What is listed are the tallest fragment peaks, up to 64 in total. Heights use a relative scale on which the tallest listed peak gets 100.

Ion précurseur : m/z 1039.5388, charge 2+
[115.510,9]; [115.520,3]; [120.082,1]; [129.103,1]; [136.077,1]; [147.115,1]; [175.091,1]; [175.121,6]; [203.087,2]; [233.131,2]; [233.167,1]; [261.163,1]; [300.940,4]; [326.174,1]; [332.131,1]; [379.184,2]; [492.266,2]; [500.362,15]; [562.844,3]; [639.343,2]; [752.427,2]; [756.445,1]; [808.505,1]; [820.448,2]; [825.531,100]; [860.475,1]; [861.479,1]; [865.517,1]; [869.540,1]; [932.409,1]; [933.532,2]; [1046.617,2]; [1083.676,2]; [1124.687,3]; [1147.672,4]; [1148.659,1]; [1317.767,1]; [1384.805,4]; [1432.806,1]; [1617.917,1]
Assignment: AMEEGGADGLTLINTLLGM[Oxidation]R
How sure: fairly confident, 90%
Chemical formula: C86H148N24O31S2
Precursor mass error: +21.5 ppm
Cleavages seen: 12 of 19
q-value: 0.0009
Source protein: Dihydroorotate dehydrogenase (pyrD, A0A1D2LED0)
Residues: 180-199
Measured neutral mass: 2077.063 Da
Identified fragments: [(175.091, "a2"), (175.121, "y1"), (203.087, "b2"), (332.131, "b3"), (379.184, "y3"), (492.266, "y4"), (752.427, "y14^2"), (756.445, "y7-64"), (820.448, "y7"), (933.532, "y8"), (1046.617, "y9"), (1147.672, "y10"), (1317.767, "y12"), (1432.806, "y13")]

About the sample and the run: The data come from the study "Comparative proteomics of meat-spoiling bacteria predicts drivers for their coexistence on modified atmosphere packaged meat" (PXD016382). Experimental condition: material: bacterial cells; medium: meat simulation medium; time: exponential growth phase. Proteins were proteolysed with trypsin. Precursors were fragmented using HCD; instrument: Q Exactive HF-X.